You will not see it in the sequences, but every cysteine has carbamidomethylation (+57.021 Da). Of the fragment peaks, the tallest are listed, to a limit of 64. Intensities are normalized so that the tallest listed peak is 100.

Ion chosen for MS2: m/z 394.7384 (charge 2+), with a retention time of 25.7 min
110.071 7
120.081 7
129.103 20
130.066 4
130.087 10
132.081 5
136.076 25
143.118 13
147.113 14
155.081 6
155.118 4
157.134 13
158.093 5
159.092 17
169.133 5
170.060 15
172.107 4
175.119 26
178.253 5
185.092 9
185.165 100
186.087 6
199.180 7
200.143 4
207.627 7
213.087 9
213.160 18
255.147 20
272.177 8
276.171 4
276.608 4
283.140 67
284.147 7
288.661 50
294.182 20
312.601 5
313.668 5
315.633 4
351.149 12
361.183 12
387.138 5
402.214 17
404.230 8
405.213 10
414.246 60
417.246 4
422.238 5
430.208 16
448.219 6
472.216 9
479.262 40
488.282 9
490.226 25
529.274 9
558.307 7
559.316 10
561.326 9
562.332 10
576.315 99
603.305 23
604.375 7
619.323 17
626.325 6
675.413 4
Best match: IVPGQFK
Estimated probability: 98%
Other contenders: none
Mods: none | Calculated monoisotopic mass: 787.4592 Da | Explained intensity: 49% | Neutral mass: 787.462 Da | Order not shown by the fragments: I1-V2
Assigned peaks:
185.165 → a(2)
576.315 → y(5)
283.140 → int PGQ
288.661 → y(5)++
479.262 → y(4)
129.103 → y(1)-H2O
294.182 → y(2)
213.160 → b(2)
430.208 → int PGQF
147.113 → y(1)
405.213 → y(3)-NH3
130.087 → y(1)-NH3
404.230 → y(3)-H2O
120.081 → immonium F
422.238 → y(3)
276.171 → y(2)-H2O

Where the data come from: Sample origin: Moorella thermoacetica ATCC 39073. Experimental condition: strain: ATCC 39073. Digest: trypsin. Fragmentation was carried out by HCD, with Orbitrap Fusion Lumos as the instrument.